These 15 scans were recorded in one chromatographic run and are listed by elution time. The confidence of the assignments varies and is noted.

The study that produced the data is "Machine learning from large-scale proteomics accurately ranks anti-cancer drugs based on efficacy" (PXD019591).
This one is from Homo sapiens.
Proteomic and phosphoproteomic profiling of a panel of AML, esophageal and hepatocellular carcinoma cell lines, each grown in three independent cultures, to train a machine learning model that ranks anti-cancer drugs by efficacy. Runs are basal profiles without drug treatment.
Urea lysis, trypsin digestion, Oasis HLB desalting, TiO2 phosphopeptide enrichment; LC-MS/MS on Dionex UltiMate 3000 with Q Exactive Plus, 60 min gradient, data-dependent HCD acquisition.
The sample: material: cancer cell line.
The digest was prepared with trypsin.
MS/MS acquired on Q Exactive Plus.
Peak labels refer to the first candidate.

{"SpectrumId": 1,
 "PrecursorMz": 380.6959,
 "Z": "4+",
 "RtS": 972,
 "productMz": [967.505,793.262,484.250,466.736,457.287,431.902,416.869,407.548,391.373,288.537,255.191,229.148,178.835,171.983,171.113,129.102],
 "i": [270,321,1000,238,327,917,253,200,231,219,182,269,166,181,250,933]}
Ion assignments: y4++ 229.148, y4 457.287, y9-H3PO4++ 484.250, y9-H3PO4 967.505
Ranking:
1) KPTKPESQS[+79.9663]PGKR, 45%
2) KPTKPES[+79.9663]QSPGKR, 15%
The doubt is over which residue is modified.

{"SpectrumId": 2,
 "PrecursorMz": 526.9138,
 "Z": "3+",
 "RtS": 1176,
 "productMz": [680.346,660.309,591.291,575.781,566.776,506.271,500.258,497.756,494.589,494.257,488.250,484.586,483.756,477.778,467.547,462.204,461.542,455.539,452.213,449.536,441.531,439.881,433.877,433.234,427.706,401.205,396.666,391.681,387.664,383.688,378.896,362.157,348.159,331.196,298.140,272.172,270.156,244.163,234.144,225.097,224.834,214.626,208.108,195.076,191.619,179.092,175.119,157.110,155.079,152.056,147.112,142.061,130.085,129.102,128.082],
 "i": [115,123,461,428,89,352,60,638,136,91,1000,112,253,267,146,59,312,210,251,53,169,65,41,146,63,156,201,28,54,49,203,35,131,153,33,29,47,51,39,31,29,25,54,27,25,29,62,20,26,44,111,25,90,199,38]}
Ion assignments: y1-H2O 129.102, y1-NH3 130.085, y1 147.112, b2++ 157.110, y2 234.144, b4++ 270.156, int PAE 298.140, y3 331.196, b8++ 433.234, parent-H3PO4+++ 494.257, parent-H3PO4+++ isotope 494.589, b9++ 497.756, b11-H3PO4++ 575.781, b6-NH3 680.346
Ranking:
1) RRPESAPAESS[+79.9663]PSK, 90%
2) RRPESAPAES[+79.9663]SPSK, 10%
The doubt is over which residue is modified.

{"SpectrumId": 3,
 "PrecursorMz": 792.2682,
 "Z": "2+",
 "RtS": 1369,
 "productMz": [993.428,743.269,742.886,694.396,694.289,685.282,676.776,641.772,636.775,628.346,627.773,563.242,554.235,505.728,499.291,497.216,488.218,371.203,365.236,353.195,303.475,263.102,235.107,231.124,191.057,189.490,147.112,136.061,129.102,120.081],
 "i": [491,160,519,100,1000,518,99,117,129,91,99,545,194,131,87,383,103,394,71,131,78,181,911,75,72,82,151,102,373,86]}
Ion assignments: F immonium 120.081, y1-H2O 129.102, y1 147.112, a2 235.107, b2 263.102, y3-H2O 353.195, y3 371.203, y5 628.346
Ranking:
1) DFDS[+79.9663]S[+79.9663]EDEKHSK, 90%

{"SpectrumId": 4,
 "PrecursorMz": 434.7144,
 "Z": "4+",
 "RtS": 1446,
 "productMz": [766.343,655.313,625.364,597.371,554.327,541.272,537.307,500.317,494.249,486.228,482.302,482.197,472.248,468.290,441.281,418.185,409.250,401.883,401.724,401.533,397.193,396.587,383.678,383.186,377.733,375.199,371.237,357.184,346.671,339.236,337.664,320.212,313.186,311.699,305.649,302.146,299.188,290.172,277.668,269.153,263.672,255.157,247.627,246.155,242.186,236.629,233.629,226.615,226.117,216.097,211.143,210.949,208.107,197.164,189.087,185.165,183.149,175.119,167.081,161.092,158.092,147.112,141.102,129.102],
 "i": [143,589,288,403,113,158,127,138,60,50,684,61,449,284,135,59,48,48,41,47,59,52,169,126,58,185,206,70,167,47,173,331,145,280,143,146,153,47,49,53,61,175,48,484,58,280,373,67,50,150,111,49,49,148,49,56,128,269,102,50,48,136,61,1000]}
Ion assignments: b2++ 129.102, y1-NH3 158.092, y1 175.119, y4++ 236.629, y2 246.155, b5-NH3++ 269.153, b5++ 277.668, y3-H2O 357.184, y3 375.199, y4 472.248, y9-H3PO4++ 486.228, b5-NH3 537.307, y5-H3PO4 541.272, b5 554.327, y6-H3PO4 655.313
Ranking:
1) KKEPAITSQNS[+79.9663]PEAR, 95%

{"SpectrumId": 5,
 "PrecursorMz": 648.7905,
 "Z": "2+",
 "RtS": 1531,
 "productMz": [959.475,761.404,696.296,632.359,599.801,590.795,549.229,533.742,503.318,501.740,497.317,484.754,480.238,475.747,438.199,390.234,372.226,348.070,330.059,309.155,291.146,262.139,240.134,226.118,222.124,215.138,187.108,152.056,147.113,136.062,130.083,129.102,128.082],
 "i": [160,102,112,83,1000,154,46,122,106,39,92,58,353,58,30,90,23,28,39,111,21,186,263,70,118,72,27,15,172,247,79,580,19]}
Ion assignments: y1-H2O 129.102, y1 147.113, b2-H2O 222.124, b2 240.134, y2 262.139, b3-H3PO4 309.155, y3-H2O 372.226, y3 390.234, b4-H3PO4 438.199, y8-H3PO4++ 480.238, y4 503.318, parent-H3PO4++ 599.801, y5 632.359, y6 761.404, y8-H3PO4 959.475
Ranking:
1) [-17.0265]-QKS[+79.9663]EEELKDK, 99%

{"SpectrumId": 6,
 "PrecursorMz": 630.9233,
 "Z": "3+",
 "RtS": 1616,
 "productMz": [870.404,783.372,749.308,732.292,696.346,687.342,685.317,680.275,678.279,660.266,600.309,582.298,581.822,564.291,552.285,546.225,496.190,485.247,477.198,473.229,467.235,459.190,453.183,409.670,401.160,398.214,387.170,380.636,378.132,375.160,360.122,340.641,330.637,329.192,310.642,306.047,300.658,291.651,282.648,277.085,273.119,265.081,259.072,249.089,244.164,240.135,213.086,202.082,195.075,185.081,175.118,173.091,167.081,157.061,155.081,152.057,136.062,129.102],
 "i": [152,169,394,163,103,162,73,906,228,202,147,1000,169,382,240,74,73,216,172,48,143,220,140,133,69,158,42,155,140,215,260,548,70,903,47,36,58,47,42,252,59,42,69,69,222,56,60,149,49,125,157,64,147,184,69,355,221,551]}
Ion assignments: int PG 155.081, y1 175.118, int SN 202.082, b2-CH4SO 213.086, a2 249.089, b2-H2O 259.072, int SNA 273.119, b2 277.085, y6-H3PO4++ 291.651, y3 329.192, y6++ 340.641, b3-H2O 360.122, b3 378.132, y4-H3PO4 398.214, b4-H2O 459.190, b4 477.198, y5-H3PO4 485.247, y4 496.190, b5-H2O 546.225, y6-H3PO4 582.298, b6-H2O 660.266, b6 678.279, y6 680.275, b7-CH4SO 685.317, y7-H3PO4 696.346, b7-NH3 732.292, b7 749.308, y8-H3PO4 783.372, y9-H3PO4 870.404
Ranking:
1) M[+15.9949]ETVSNASSSSNPSS[+79.9663]PGR, 98%

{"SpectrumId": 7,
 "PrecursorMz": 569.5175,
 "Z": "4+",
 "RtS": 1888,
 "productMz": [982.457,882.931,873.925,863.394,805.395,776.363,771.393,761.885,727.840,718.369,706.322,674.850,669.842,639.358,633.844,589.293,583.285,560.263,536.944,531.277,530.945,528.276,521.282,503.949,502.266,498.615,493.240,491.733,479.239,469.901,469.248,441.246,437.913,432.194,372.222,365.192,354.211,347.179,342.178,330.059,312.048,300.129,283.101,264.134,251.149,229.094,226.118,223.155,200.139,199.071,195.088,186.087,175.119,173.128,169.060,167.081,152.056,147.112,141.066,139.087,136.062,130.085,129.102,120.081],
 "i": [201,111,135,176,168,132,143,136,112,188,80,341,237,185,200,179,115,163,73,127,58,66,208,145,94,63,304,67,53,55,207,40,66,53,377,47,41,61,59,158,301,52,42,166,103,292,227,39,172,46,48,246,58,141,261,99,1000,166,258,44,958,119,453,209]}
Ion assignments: F immonium 120.081, y1-H2O 129.102, y1-NH3 130.085, y1 147.112, b2-NH3 169.060, b2 186.087, b3-NH3 283.101, b3 300.129, int NNI 342.178, y3-H2O 354.211, int NIH 365.192, y3 372.222, y4-H3PO4 441.246, y8++ 491.733, y5-H3PO4 528.276, y9++ 560.263, b7-H2O 706.322, y12++ 727.840, y7-H3PO4 771.393, y13++ 776.363, y15++ 863.394, y16-H3PO4++ 882.931, y8 982.457
Ranking:
1) ANNIHSSPSFTHLDKSS[+79.9663]PQK, 80%
2) ANNIHSSPSFTHLDKS[+79.9663]SPQK, 20%
The doubt is over which residue is modified.

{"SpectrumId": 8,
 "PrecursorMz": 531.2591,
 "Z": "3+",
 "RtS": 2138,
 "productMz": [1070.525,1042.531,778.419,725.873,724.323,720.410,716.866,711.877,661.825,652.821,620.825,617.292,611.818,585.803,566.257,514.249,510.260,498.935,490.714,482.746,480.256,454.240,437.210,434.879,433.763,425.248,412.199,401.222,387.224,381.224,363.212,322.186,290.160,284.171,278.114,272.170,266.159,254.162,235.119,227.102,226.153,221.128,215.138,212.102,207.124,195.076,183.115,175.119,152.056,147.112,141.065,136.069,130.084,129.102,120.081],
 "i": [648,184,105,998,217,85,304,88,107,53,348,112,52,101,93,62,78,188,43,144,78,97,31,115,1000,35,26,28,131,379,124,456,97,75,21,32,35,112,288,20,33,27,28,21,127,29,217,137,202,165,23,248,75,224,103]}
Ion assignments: y1-H2O 129.102, y1-NH3 130.084, b2-H3PO4 141.065, y1 147.112, y2-H2O 266.159, y2 284.171, y3-H2O 363.212, y3 381.224, y10-H2O++ 611.818, y10++ 620.825, y12-H3PO4++ 711.877
Ranking:
1) AS[+79.9663]LSRPLNYEPHK, 75%
2) ASLS[+79.9663]RPLNYEPHK, 15%
The doubt is over which residue is modified.

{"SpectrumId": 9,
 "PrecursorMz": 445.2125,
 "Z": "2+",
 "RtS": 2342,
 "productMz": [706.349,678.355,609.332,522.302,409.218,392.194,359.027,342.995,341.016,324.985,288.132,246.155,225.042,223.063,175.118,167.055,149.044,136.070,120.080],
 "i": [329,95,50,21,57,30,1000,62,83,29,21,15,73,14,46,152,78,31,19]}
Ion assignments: y1 175.118, y2 246.155, y3-NH3 392.194, y3 409.218, y4 522.302, y5 609.332, y6-H3PO4 678.355
Ranking:
1) IS[+79.9663]SIYAR, 90%

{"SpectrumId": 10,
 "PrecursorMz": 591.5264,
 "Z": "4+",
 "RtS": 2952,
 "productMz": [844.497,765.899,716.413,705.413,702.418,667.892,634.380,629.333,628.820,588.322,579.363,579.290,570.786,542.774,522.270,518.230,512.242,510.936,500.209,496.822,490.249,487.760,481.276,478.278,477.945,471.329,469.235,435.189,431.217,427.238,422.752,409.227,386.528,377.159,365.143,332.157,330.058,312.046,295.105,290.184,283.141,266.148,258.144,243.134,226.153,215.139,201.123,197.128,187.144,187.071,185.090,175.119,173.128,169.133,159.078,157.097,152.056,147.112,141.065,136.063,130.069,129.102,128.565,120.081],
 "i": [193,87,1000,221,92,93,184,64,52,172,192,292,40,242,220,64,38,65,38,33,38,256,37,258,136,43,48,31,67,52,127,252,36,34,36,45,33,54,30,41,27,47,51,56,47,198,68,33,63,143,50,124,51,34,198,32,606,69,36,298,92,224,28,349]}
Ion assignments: F immonium 120.081, a2 159.078, y1 175.119, b2 187.071, y3 409.227, b4 435.189, y9++ 487.760, y10-H3PO4++ 522.270, y11-H3PO4++ 579.290, y5 634.380, y6 705.413
Ranking:
1) DAFTTIC[+57.0215]TVVNS[+79.9663]PGDAPKPHR, 99%

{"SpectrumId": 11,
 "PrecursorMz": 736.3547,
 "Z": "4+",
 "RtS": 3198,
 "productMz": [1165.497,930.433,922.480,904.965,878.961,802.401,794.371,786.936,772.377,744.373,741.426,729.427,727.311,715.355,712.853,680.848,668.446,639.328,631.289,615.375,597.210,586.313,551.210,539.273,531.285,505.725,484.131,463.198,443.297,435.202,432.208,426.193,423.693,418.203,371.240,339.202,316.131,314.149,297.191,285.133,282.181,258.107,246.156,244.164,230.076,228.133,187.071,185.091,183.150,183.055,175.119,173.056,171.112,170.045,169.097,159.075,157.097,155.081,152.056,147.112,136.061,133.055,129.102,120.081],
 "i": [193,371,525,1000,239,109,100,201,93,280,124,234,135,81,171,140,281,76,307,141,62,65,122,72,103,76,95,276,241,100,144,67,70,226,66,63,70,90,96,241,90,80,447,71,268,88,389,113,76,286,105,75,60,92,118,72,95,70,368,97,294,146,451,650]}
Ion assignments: F immonium 120.081, y1-H2O 129.102, y1 147.112, a2 157.097, b2 185.091, int GEA 258.107, int PAL 282.181, int AKP 297.191, b3 316.131, int PALG 339.202, a4 435.202, y4 443.297, b4 463.198, y11++ 615.375, b6 631.289, y6 668.446, y13++ 729.427, b7 744.373, y14++ 786.936, y16-H3PO4++ 878.961, y17-H3PO4++ 922.480, b9 930.433
Ranking:
1) SPMFPALGEASS[+79.9663]DDDLFQSAKPKPAKK, 90%
2) SPMFPALGEAS[+79.9663]SDDDLFQSAKPKPAKK, 5%
The doubt is over which residue is modified.

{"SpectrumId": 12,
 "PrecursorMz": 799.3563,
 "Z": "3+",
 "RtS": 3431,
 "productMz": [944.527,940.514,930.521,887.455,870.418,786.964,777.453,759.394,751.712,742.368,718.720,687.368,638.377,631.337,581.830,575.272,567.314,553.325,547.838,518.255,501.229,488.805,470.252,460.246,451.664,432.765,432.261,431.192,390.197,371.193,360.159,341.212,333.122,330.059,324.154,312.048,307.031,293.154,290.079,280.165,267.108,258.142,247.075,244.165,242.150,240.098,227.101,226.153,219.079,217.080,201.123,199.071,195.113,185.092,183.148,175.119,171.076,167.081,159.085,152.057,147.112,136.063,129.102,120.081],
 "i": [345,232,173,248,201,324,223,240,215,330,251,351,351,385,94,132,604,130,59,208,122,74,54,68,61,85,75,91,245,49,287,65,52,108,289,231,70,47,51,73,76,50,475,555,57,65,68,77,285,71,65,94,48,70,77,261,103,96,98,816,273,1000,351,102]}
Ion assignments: y1-H2O 129.102, y1 147.112, a2 219.079, b2 247.075, y2-H2O 258.142, int SNM 333.122, b3 360.159, y6-H2O++ 371.193, y3 390.197, b4 431.192, y4-NH3 501.229, y4 518.255, y5 631.337, y6-NH3 742.368, y6 759.394, y7-NH3 870.418, y7 887.455
Ranking:
1) DMLAQC[+57.0215]ESNMSELQQLQNEK, 90%

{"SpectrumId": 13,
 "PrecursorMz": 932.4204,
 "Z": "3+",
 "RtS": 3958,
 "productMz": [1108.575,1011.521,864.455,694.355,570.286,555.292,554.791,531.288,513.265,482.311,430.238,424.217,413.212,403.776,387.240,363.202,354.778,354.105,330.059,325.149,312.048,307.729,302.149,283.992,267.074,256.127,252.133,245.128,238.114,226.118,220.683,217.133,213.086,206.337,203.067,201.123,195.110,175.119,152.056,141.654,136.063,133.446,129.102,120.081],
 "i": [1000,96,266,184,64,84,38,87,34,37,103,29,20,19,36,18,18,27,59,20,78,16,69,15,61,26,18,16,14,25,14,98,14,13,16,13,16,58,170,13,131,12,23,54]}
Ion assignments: F immonium 120.081, y1 175.119, int DP 213.086, y2-NH3 245.128, b3-H3PO4 256.127, b2 267.074, int PFG 302.149, b3 354.105, y4-NH3 413.212, y8-NH3++ 424.217, y4 430.238, b6-H3PO4 513.265, y5 531.288, y10++ 554.791, b7-H3PO4 570.286, y6 694.355, y8 864.455, y9 1011.521, y10 1108.575
Ranking:
1) S[+79.9663]VSSVAGMGM[+15.9949]DPSTAGGVPFGLYTPASR, 60%
2) S[+79.9663]VSSVAGM[+15.9949]GMDPSTAGGVPFGLYTPASR, 25%
3) SVS[+79.9663]SVAGM[+15.9949]GMDPSTAGGVPFGLYTPASR, 5%
The doubt is over which residue is modified.

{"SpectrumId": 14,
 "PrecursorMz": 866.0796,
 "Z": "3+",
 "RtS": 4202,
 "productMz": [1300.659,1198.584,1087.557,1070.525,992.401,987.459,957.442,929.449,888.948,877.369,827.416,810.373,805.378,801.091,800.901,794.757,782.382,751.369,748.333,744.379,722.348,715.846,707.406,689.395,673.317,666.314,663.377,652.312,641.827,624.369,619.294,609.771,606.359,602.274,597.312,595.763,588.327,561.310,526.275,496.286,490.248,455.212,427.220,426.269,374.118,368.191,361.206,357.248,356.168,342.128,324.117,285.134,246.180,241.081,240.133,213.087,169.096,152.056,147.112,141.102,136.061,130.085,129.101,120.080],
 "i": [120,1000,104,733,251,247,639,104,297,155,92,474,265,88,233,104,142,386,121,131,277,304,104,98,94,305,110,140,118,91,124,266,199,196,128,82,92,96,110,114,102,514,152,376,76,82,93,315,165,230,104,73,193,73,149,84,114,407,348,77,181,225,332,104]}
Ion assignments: F immonium 120.080, y1-H2O 129.101, y1-NH3 130.085, int PA-CO 141.102, y1 147.112, int PA 169.096, b2 213.087, int PAA 240.133, int HF 285.134, b3-H2O 324.117, b3 342.128, int FAH 356.168, y3 357.248, int QPAA 368.191, y4-H3PO4 426.269, a4 427.220, b4 455.212, int PAAQK 496.286, int HFIQ 526.275, b5 602.274, y6-H3PO4 624.369, b6 673.317, y6 722.348, a7 782.382, y7-H3PO4 805.378, b7 810.373, b16-H3PO4++ 888.948, a8 929.449, b8 957.442, b9 1070.525, b10 1198.584, y12-H3PO4 1300.659
Ranking:
1) [-17.0265]-QTELFAHFIQPAAQKT[+79.9663]PTS[+79.9663]PLK, 98%

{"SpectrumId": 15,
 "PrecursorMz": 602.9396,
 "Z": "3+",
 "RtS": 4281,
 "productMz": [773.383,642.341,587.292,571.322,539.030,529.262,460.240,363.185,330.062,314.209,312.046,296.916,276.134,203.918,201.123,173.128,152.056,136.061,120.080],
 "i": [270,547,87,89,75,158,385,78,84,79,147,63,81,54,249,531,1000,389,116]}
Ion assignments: F immonium 120.080, a2 173.128, b2 201.123, int FGA 276.134, b3 314.209, y3 363.185, y4 460.240, y5-H3PO4 529.262, b6-H2O 571.322, y6-H3PO4 642.341, y7-H3PO4 773.383
Ranking:
1) SLLFGAMSEMIS[+79.9663]PSEK, 90%